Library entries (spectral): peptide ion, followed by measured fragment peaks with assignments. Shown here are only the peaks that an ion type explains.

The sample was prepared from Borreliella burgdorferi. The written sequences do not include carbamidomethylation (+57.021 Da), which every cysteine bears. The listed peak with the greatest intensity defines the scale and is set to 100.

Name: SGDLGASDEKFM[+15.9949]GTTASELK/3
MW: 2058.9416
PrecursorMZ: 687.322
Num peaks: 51
117.07 7 a2
120.08 4 immonium F
129.07 4 int. GA
129.10 33 y1-H2O
130.09 8 y1-NH3
145.06 27 b2
147.11 17 y1
171.11 5 int. LG
201.12 15 int. DL-CO
216.10 3 int. GAS
217.08 4 int. SE
229.12 4 int. DL
240.13 14 int. EK-H2O
245.08 3 int. DE
258.15 5 int. EK
260.09 100 b3
260.20 19 y2
286.14 5 int. GDL
331.13 3 int. GASD
332.11 3 int. SDE
345.18 8 a4
371.23 4 y3-H2O
373.17 4 b4
389.24 4 y3
412.18 4 b5-H2O
430.19 4 b5
476.27 9 y4
483.22 3 b6-H2O
501.23 3 b6
547.31 5 y5
614.82 5 y11²⁺
648.36 7 y6
670.33 3 y12-H2O²⁺
679.34 4 y12²⁺
679.84 5 y12²⁺ iso1
748.37 3 y14-CH4SO²⁺
749.40 3 y7
780.37 6 y14²⁺
780.87 8 y14²⁺ iso1
806.43 23 y8
812.40 13 y16-CH4SO²⁺
815.89 5 y15²⁺
844.40 15 y16²⁺
844.90 18 y16²⁺ iso1
889.47 16 y9-CH4SO
900.94 3 y17²⁺
953.46 10 y9
1036.53 19 y10-CH4SO
1100.53 17 y10
1164.63 6 y11-CH4SO
1228.63 3 y11
Confidence: 99%